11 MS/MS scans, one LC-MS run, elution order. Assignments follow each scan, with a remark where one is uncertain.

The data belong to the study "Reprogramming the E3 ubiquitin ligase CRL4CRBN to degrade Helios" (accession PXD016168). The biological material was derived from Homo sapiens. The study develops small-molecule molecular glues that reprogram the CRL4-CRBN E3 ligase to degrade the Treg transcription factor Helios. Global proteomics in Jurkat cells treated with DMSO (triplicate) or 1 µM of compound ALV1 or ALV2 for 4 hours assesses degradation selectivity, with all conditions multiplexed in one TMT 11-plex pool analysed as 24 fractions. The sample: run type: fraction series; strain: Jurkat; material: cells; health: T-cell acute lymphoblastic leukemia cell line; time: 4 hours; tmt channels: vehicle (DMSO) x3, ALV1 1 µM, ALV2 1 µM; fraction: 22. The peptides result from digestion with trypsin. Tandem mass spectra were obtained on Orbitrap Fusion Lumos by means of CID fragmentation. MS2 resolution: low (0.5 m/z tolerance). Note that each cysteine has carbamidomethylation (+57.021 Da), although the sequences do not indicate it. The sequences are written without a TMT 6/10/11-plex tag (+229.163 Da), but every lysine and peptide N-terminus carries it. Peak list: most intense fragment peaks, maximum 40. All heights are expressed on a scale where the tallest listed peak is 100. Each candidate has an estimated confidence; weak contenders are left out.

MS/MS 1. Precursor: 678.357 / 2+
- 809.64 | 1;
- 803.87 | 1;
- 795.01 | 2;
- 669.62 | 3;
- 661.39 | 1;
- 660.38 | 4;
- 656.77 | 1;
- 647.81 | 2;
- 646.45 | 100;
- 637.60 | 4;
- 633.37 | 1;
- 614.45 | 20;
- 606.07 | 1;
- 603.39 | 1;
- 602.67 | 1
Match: NM[+15.9949]EVNM[+15.9949]K (confidence 0.60); something unlisted (confidence 0.40)
Observed mass: 1354.699 Da
Fragment ions:
- 809.64 | 1 "?";
- 803.87 | 1 "?";
- 795.01 | 2 "?";
- 669.62 | 3 "parent-H2O 2+";
- 661.39 | 1 "?";
- 660.38 | 4 "?";
- 656.77 | 1 "?";
- 647.81 | 2 "?";
- 646.45 | 100 "?";
- 637.60 | 4 "y3";
- 633.37 | 1 "?";
- 614.45 | 20 "?";
- 606.07 | 1 "?";
- 603.39 | 1 "?";
- 602.67 | 1 "?"

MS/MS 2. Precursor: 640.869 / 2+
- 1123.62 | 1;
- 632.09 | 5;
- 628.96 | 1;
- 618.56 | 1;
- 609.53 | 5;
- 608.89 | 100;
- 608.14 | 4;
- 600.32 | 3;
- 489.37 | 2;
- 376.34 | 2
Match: NAM[+15.9949]TELK (confidence 0.90)
Elemental formula: C49[13C]8H99N11[15N]2O17S; Matched intensity: 10%; Observed mass: 1279.723 Da; Order not fixed by the main ion series: N1-T4
Fragment ions:
- 1123.62 | 1 "?";
- 632.09 | 5 "parent-H2O 2+";
- 628.96 | 1 "?";
- 618.56 | 1 "y3";
- 609.53 | 5 "?";
- 608.89 | 100 "?";
- 608.14 | 4 "?";
- 600.32 | 3 "y3-H2O";
- 489.37 | 2 "y2";
- 376.34 | 2 "y1"

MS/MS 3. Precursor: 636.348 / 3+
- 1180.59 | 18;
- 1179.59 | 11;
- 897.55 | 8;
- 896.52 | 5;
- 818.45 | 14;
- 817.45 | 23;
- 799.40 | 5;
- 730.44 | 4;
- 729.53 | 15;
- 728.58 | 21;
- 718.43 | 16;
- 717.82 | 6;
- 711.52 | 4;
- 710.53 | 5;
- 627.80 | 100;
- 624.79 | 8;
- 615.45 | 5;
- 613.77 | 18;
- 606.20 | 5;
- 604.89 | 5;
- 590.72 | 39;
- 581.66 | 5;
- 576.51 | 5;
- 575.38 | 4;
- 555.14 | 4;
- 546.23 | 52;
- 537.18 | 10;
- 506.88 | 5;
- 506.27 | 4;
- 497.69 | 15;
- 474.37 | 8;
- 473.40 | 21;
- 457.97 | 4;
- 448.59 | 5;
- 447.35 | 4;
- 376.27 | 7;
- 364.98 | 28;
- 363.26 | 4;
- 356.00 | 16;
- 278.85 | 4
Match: QEAGDSPPPAPGTPK (confidence 0.99)
Elemental formula: C78[13C]8H137N19[15N]2O27; Matched intensity: 48%; Observed mass: 1906.022 Da; Order not fixed by the main ion series: Q1-G4, D5-S6, P9-A10, P11-T13
Fragment ions:
- 1180.59 | 18 "?";
- 1179.59 | 11 "b10";
- 897.55 | 8 "?";
- 896.52 | 5 "?";
- 818.45 | 14 "b6 M+1";
- 817.45 | 23 "b6";
- 799.40 | 5 "?";
- 730.44 | 4 "?";
- 729.53 | 15 "?";
- 728.58 | 21 "y5";
- 718.43 | 16 "?";
- 717.82 | 6 "b13 2+";
- 711.52 | 4 "?";
- 710.53 | 5 "y5-H2O";
- 627.80 | 100 "?";
- 624.79 | 8 "?";
- 615.45 | 5 "b4";
- 613.77 | 18 "?";
- 606.20 | 5 "?";
- 604.89 | 5 "?";
- 590.72 | 39 "b10 2+";
- 581.66 | 5 "?";
- 576.51 | 5 "?";
- 575.38 | 4 "?";
- 555.14 | 4 "?";
- 546.23 | 52 "y9 2+";
- 537.18 | 10 "y9-H2O 2+ or y9-NH3 2+";
- 506.88 | 5 "?";
- 506.27 | 4 "b8 2+";
- 497.69 | 15 "?";
- 474.37 | 8 "y2 M+1";
- 473.40 | 21 "y2";
- 457.97 | 4 "b7 2+";
- 448.59 | 5 "?";
- 447.35 | 4 "?";
- 376.27 | 7 "y1";
- 364.98 | 28 "y5 2+";
- 363.26 | 4 "?";
- 356.00 | 16 "?";
- 278.85 | 4 "?"

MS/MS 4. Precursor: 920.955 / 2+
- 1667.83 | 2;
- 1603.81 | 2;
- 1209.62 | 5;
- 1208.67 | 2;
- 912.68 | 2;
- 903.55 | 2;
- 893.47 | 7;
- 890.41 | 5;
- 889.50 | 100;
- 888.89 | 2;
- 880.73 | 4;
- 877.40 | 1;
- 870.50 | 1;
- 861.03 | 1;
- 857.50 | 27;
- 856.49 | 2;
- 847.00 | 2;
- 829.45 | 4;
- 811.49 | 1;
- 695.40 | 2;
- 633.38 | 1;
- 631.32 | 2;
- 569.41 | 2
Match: M[+15.9949]QQPQISVYSGSDR (confidence 0.60); something unlisted (confidence 0.40)
Observed mass: 1839.895 Da
Fragment ions:
- 1667.83 | 2 "?";
- 1603.81 | 2 "?";
- 1209.62 | 5 "?";
- 1208.67 | 2 "?";
- 912.68 | 2 "?";
- 903.55 | 2 "?";
- 893.47 | 7 "?";
- 890.41 | 5 "?";
- 889.50 | 100 "?";
- 888.89 | 2 "?";
- 880.73 | 4 "?";
- 877.40 | 1 "?";
- 870.50 | 1 "?";
- 861.03 | 1 "?";
- 857.50 | 27 "?";
- 856.49 | 2 "?";
- 847.00 | 2 "?";
- 829.45 | 4 "?";
- 811.49 | 1 "?";
- 695.40 | 2 "?";
- 633.38 | 1 "b3";
- 631.32 | 2 "?";
- 569.41 | 2 "?"

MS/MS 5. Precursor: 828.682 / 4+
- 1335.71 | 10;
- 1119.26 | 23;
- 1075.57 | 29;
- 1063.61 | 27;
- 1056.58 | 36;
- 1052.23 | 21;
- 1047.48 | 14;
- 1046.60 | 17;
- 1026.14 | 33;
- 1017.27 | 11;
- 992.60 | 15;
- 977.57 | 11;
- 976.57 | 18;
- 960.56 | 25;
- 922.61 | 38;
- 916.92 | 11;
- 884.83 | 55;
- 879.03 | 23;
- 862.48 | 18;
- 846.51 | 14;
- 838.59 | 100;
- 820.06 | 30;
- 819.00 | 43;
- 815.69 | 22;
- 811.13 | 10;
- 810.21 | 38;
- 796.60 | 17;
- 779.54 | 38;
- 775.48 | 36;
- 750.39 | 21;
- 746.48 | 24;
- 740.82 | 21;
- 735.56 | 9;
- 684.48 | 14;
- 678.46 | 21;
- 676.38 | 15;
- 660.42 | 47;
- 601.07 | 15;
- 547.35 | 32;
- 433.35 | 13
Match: STSNGVNGEWGKPPNQHSNSDINGK (confidence 0.99)
Elemental formula: C132[13C]12H226N39[15N]3O47; Matched intensity: 75%; Observed mass: 3310.699 Da; Order not fixed by the main ion series: S1-G5, V6-E9, G11-K12, P13-N15, S20-D21, G24-K25
Fragment ions:
- 1335.71 | 10 "?";
- 1119.26 | 23 "y16 2+";
- 1075.57 | 29 "b9";
- 1063.61 | 27 "y8";
- 1056.58 | 36 "b16 2+";
- 1052.23 | 21 "?";
- 1047.48 | 14 "y8-NH3 M+1";
- 1046.60 | 17 "y8-NH3";
- 1026.14 | 33 "y15 2+";
- 1017.27 | 11 "y15-H2O 2+";
- 992.60 | 15 "b15 2+";
- 977.57 | 11 "y7 M+1";
- 976.57 | 18 "y7";
- 960.56 | 25 "b23 3+";
- 922.61 | 38 "b22 3+";
- 916.92 | 11 "?";
- 884.83 | 55 "b21 3+";
- 879.03 | 23 "?";
- 862.48 | 18 "y6";
- 846.51 | 14 "y19 3+ or b20 3+";
- 838.59 | 100 "b12 2+";
- 820.06 | 30 "?";
- 819.00 | 43 "y13 2+";
- 815.69 | 22 "?";
- 811.13 | 10 "?";
- 810.21 | 38 "?";
- 796.60 | 17 "?";
- 779.54 | 38 "b18 3+";
- 775.48 | 36 "y5 or b6";
- 750.39 | 21 "?";
- 746.48 | 24 "y16 3+";
- 740.82 | 21 "?";
- 735.56 | 9 "?";
- 684.48 | 14 "y15 3+";
- 678.46 | 21 "?";
- 676.38 | 15 "b5";
- 660.42 | 47 "y4";
- 601.07 | 15 "y9 2+";
- 547.35 | 32 "y3";
- 433.35 | 13 "y2"

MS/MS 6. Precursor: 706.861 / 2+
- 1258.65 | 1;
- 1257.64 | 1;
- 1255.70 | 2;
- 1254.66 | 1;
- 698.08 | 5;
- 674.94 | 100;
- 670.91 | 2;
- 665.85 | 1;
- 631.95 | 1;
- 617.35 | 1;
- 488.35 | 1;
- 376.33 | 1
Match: EEEM[+15.9949]SWK (confidence 0.90)
Elemental formula: C56[13C]8H99N11[15N]2O20S; Matched intensity: 7%; Observed mass: 1411.707 Da; Order not fixed by the main ion series: E1-E2, M4-W6
Fragment ions:
- 1258.65 | 1 "?";
- 1257.64 | 1 "?";
- 1255.70 | 2 "?";
- 1254.66 | 1 "?";
- 698.08 | 5 "parent-H2O 2+";
- 674.94 | 100 "?";
- 670.91 | 2 "?";
- 665.85 | 1 "?";
- 631.95 | 1 "?";
- 617.35 | 1 "b3";
- 488.35 | 1 "b2";
- 376.33 | 1 "y1"

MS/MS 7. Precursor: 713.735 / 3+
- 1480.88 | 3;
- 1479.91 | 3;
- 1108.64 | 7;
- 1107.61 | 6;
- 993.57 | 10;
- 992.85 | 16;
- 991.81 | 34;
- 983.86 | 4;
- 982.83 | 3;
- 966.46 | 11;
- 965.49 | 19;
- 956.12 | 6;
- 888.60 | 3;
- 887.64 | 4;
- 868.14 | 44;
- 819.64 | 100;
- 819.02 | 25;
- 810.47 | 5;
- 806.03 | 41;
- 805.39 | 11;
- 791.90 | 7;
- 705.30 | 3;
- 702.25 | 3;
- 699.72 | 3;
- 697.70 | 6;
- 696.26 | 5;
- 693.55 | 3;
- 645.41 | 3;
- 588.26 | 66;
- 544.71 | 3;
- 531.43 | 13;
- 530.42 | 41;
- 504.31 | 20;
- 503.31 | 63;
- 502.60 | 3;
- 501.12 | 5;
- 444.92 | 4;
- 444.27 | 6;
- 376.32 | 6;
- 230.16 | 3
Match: GTDPSYDSSLKPGK (confidence 0.99)
Elemental formula: C86[13C]12H158N19[15N]3O30; Matched intensity: 48%; Observed mass: 2138.183 Da; Order not fixed by the main ion series: G1-D3, P4-Y6, P12-G13
Fragment ions:
- 1480.88 | 3 "?";
- 1479.91 | 3 "?";
- 1108.64 | 7 "?";
- 1107.61 | 6 "?";
- 993.57 | 10 "?";
- 992.85 | 16 "?";
- 991.81 | 34 "?";
- 983.86 | 4 "?";
- 982.83 | 3 "y5-H2O";
- 966.46 | 11 "b7 M+1";
- 965.49 | 19 "b7";
- 956.12 | 6 "?";
- 888.60 | 3 "?";
- 887.64 | 4 "y4";
- 868.14 | 44 "?";
- 819.64 | 100 "?";
- 819.02 | 25 "y11 2+";
- 810.47 | 5 "?";
- 806.03 | 41 "?";
- 805.39 | 11 "b11 2+";
- 791.90 | 7 "?";
- 705.30 | 3 "?";
- 702.25 | 3 "?";
- 699.72 | 3 "?";
- 697.70 | 6 "?";
- 696.26 | 5 "?";
- 693.55 | 3 "?";
- 645.41 | 3 "y8 2+";
- 588.26 | 66 "y7 2+";
- 544.71 | 3 "y6 2+";
- 531.43 | 13 "y3 M+1";
- 530.42 | 41 "y3";
- 504.31 | 20 "b3 M+1";
- 503.31 | 63 "b3";
- 502.60 | 3 "?";
- 501.12 | 5 "y5 2+";
- 444.92 | 4 "?";
- 444.27 | 6 "y4 2+";
- 376.32 | 6 "y1";
- 230.16 | 3 "?"

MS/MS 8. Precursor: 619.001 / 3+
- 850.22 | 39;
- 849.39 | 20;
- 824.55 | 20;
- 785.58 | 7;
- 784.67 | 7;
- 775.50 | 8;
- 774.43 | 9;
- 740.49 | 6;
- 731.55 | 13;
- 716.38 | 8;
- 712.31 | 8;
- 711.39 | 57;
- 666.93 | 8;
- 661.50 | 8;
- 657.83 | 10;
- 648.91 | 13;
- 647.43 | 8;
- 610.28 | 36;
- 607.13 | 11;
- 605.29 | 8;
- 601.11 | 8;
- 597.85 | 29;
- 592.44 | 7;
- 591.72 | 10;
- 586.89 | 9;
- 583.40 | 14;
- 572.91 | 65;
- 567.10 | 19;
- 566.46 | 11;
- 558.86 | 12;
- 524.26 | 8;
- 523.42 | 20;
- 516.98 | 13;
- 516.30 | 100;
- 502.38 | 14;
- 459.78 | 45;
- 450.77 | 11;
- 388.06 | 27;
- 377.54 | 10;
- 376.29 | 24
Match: MFGHSEIITSM[+15.9949]K (confidence 0.99)
Elemental formula: C76[13C]8H137N17[15N]2O23S2; Matched intensity: 55%; Observed mass: 1853.981 Da; Order not fixed by the main ion series: M1-E6
Fragment ions:
- 850.22 | 39 "?";
- 849.39 | 20 "?";
- 824.55 | 20 "y5";
- 785.58 | 7 "?";
- 784.67 | 7 "?";
- 775.50 | 8 "?";
- 774.43 | 9 "?";
- 740.49 | 6 "b11 2+";
- 731.55 | 13 "b11-H2O 2+";
- 716.38 | 8 "?";
- 712.31 | 8 "y4 M+1";
- 711.39 | 57 "y4";
- 666.93 | 8 "b10 2+";
- 661.50 | 8 "?";
- 657.83 | 10 "?";
- 648.91 | 13 "?";
- 647.43 | 8 "?";
- 610.28 | 36 "y3";
- 607.13 | 11 "?";
- 605.29 | 8 "?";
- 601.11 | 8 "?";
- 597.85 | 29 "?";
- 592.44 | 7 "y3-H2O";
- 591.72 | 10 "?";
- 586.89 | 9 "?";
- 583.40 | 14 "?";
- 572.91 | 65 "b8 2+";
- 567.10 | 19 "?";
- 566.46 | 11 "?";
- 558.86 | 12 "?";
- 524.26 | 8 "y2 M+1";
- 523.42 | 20 "y2";
- 516.98 | 13 "?";
- 516.30 | 100 "b7 2+";
- 502.38 | 14 "?";
- 459.78 | 45 "b6 2+";
- 450.77 | 11 "?";
- 388.06 | 27 "?";
- 377.54 | 10 "?";
- 376.29 | 24 "y1"

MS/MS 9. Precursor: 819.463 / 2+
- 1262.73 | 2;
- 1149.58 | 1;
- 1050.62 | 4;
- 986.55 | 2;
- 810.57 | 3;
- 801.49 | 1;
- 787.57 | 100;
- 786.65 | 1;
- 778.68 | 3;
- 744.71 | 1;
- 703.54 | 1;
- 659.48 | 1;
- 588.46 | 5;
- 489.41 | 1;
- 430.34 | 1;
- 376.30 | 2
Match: SLTQM[+15.9949]EDVLK (confidence 0.90)
Elemental formula: C65[13C]8H126N14[15N]2O23S; Matched intensity: 16%; Observed mass: 1636.911 Da; Order not fixed by the main ion series: S1-L2, T3-Q4, M5-E6
Fragment ions:
- 1262.73 | 2 "b9";
- 1149.58 | 1 "b8";
- 1050.62 | 4 "b7";
- 986.55 | 2 "?";
- 810.57 | 3 "parent-H2O 2+";
- 801.49 | 1 "?";
- 787.57 | 100 "?";
- 786.65 | 1 "?";
- 778.68 | 3 "?";
- 744.71 | 1 "?";
- 703.54 | 1 "y4";
- 659.48 | 1 "b4";
- 588.46 | 5 "y3";
- 489.41 | 1 "y2";
- 430.34 | 1 "b2";
- 376.30 | 2 "y1"

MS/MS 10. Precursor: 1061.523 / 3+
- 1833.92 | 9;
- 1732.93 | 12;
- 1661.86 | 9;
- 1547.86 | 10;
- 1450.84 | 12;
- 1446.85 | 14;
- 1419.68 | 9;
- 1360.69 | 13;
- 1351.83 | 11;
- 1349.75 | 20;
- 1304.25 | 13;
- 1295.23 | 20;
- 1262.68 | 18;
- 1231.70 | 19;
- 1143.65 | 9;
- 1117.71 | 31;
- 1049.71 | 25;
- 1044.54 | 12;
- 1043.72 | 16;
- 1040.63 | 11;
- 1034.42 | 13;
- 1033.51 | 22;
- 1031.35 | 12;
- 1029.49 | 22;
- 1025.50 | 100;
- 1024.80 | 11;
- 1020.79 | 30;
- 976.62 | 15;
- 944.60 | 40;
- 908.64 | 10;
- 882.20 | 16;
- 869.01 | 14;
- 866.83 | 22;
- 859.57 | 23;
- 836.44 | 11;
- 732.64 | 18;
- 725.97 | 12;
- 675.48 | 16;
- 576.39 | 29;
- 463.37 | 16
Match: VDSEENTLNSQTNATSGM[+15.9949]NPDGVLSK (confidence 0.99)
Elemental formula: C124[13C]8H218N34[15N]2O52S; Matched intensity: 60%; Observed mass: 3181.547 Da; Order not fixed by the main ion series: V1-L8, S10-Q11, G17-N19, P20-D21, S25-K26
Fragment ions:
- 1833.92 | 9 "b15";
- 1732.93 | 12 "b14";
- 1661.86 | 9 "b13";
- 1547.86 | 10 "b12";
- 1450.84 | 12 "y12";
- 1446.85 | 14 "b11";
- 1419.68 | 9 "?";
- 1360.69 | 13 "b24 2+";
- 1351.83 | 11 "b24-H2O 2+";
- 1349.75 | 20 "y11";
- 1304.25 | 13 "b23 2+";
- 1295.23 | 20 "b23-H2O 2+";
- 1262.68 | 18 "y10";
- 1231.70 | 19 "b9";
- 1143.65 | 9 "?";
- 1117.71 | 31 "b8";
- 1049.71 | 25 "?";
- 1044.54 | 12 "?";
- 1043.72 | 16 "?";
- 1040.63 | 11 "y8-H2O";
- 1034.42 | 13 "?";
- 1033.51 | 22 "y18 2+";
- 1031.35 | 12 "?";
- 1029.49 | 22 "?";
- 1025.50 | 100 "?";
- 1024.80 | 11 "y18-H2O 2+";
- 1020.79 | 30 "?";
- 976.62 | 15 "y17 2+";
- 944.60 | 40 "y7";
- 908.64 | 10 "b15-H2O 2+";
- 882.20 | 16 "?";
- 869.01 | 14 "y15 2+";
- 866.83 | 22 "b14 2+";
- 859.57 | 23 "?";
- 836.44 | 11 "?";
- 732.64 | 18 "y5";
- 725.97 | 12 "y12 2+";
- 675.48 | 16 "y4";
- 576.39 | 29 "y3";
- 463.37 | 16 "y2"

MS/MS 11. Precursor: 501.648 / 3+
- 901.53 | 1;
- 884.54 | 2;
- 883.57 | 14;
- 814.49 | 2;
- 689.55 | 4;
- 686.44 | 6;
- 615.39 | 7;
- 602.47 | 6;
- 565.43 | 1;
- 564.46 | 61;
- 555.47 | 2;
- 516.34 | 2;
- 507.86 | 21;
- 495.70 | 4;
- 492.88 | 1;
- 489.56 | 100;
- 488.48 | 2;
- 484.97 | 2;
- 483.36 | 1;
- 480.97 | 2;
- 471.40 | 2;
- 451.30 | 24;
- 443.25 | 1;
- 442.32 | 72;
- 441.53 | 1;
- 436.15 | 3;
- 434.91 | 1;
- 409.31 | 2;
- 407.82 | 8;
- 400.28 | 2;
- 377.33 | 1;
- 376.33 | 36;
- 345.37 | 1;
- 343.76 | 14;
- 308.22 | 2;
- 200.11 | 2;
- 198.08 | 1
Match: SAQVAQSLLK (confidence 0.99)
Elemental formula: C61[13C]8H121N15[15N]2O19; Matched intensity: 94%; Observed mass: 1501.922 Da; Order not fixed by the main ion series: S1-Q3
Fragment ions:
- 901.53 | 1 "b7";
- 884.54 | 2 "?";
- 883.57 | 14 "b7-H2O";
- 814.49 | 2 "b6";
- 689.55 | 4 "y4";
- 686.44 | 6 "b5";
- 615.39 | 7 "b4";
- 602.47 | 6 "y3";
- 565.43 | 1 "?";
- 564.46 | 61 "b9 2+";
- 555.47 | 2 "b9-H2O 2+";
- 516.34 | 2 "b3";
- 507.86 | 21 "b8 2+";
- 495.70 | 4 "parent-H2O 3+";
- 492.88 | 1 "?";
- 489.56 | 100 "y2";
- 488.48 | 2 "?";
- 484.97 | 2 "?";
- 483.36 | 1 "?";
- 480.97 | 2 "?";
- 471.40 | 2 "?";
- 451.30 | 24 "b7 2+";
- 443.25 | 1 "?";
- 442.32 | 72 "b7-H2O 2+";
- 441.53 | 1 "?";
- 436.15 | 3 "?";
- 434.91 | 1 "?";
- 409.31 | 2 "y5 2+";
- 407.82 | 8 "b6 2+";
- 400.28 | 2 "?";
- 377.33 | 1 "y1 M+1";
- 376.33 | 36 "y1";
- 345.37 | 1 "?";
- 343.76 | 14 "b5 2+";
- 308.22 | 2 "b4 2+";
- 200.11 | 2 "?";
- 198.08 | 1 "?"